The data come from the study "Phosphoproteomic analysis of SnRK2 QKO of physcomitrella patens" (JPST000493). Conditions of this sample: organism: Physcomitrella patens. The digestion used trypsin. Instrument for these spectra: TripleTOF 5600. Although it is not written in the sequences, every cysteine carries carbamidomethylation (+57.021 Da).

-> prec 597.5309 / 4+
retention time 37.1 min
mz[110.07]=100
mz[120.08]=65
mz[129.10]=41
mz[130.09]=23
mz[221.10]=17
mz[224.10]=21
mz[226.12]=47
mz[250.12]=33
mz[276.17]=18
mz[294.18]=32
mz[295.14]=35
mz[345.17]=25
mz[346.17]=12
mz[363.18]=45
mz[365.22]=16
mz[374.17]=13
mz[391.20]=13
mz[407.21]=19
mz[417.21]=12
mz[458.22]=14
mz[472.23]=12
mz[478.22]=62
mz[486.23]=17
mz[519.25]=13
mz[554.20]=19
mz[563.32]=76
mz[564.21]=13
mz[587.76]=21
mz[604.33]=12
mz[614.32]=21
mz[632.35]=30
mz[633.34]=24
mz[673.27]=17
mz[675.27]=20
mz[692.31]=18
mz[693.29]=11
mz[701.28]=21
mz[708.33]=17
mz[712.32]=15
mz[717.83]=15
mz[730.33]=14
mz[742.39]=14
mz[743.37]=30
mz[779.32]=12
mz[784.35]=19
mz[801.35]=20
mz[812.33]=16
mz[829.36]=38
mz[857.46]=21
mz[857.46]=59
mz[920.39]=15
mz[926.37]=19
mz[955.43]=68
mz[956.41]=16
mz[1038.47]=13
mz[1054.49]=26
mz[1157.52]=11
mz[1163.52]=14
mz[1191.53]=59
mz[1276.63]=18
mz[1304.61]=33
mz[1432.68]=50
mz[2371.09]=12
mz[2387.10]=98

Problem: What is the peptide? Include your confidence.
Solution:
1. KFDWDHPQHLQPQS(+79.97)PTAFK (confidence 99%)

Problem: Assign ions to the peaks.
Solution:
mz,ion
110.07,Imm-H
2387.10,parent
563.32,y(5)
955.43,y(8)
120.08,Imm-F
478.22,y(8)²⁺
1191.53,b(9)
1432.68,b(11)
226.12,int PQ
129.10,y(1)-H2O
829.36,b(6)
1304.61,b(10)
294.18,y(2)
632.35,y(6)-H3PO4
1054.49,b(8)
130.09,y(1)-NH3
857.46,y(8)-H3PO4
587.76,b(9)-NH3²⁺
675.27,b(5)-NH3
554.20,int DWDH
692.31,b(5)
1276.63,a(10)
276.17,b(2)
708.33,b(11)-NH3²⁺
365.22,y(3)
812.33,b(6)-NH3
730.33,y(6)
374.17,b(3)-NH3
1038.47,b(17)-H2O²⁺
564.21,int FDWD
391.20,b(3)
417.21,int PTAF

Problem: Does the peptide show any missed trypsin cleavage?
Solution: Cleavage was missed after K1, for a total of 1.

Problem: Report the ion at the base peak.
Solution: You are looking at Imm-H at m/z 110.07, which corresponds to the immonium ion of histidine.

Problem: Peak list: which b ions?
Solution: b2, b3, b5, b6, b8, b9, b10 and b11.

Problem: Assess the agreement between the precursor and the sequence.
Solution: The calculated value is m/z 597.5297, and the resulting error is +2.1 ppm.